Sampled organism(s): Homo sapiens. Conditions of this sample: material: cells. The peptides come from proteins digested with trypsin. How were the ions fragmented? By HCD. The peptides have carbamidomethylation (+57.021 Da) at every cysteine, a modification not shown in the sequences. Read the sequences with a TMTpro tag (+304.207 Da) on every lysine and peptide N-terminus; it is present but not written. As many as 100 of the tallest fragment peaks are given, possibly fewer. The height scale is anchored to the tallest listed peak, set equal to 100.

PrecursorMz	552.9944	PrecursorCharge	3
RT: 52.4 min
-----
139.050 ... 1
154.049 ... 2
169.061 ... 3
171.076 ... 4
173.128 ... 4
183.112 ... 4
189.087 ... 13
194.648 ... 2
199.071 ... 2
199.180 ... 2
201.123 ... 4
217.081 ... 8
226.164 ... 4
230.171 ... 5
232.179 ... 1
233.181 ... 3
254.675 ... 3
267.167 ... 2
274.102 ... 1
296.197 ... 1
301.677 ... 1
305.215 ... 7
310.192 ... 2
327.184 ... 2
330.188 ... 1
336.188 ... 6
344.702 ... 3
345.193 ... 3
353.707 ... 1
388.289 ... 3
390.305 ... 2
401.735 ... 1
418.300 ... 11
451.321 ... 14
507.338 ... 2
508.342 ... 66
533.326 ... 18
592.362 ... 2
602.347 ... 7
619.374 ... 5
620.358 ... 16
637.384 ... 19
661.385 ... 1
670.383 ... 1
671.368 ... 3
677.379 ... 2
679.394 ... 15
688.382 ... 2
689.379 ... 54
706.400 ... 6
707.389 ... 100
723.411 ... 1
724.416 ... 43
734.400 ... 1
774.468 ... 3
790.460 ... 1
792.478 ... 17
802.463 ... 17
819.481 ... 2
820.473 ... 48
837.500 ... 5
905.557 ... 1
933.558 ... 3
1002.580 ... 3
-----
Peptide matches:
1. LDSSIISEGK 0.99
Mass error: +1.4 ppm | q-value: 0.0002 | Protein's organism: Homo sapiens | Precursor neutral mass: 1655.961 Da | Stretches of unproven order: none
Annotated peaks:
int. SI-CO	173.128
int. SI-H2O	183.112
int. SE-CO	189.087
int. SE-H2O	199.071
int. SI	201.123
int. SE	217.081
y1(2+)	226.164
y2(2+)	254.675
int. SEG	274.102
whole tag	305.215
y3-H2O(2+)	310.192
y4-H2O(2+)	353.707
a1	390.305
b1	418.300
y1	451.321
y2	508.342
b2	533.326
a3	592.362
b3-H2O	602.347
y3-H2O	619.374
b3	620.358
y3	637.384
a4	679.394
b4-H2O	689.379
y4-H2O	706.400
b4	707.389
y4	724.416
a5	792.478
b5-H2O	802.463
b5	820.473
y5	837.500
a6	905.557
b6	933.558
b7-H2O	1002.580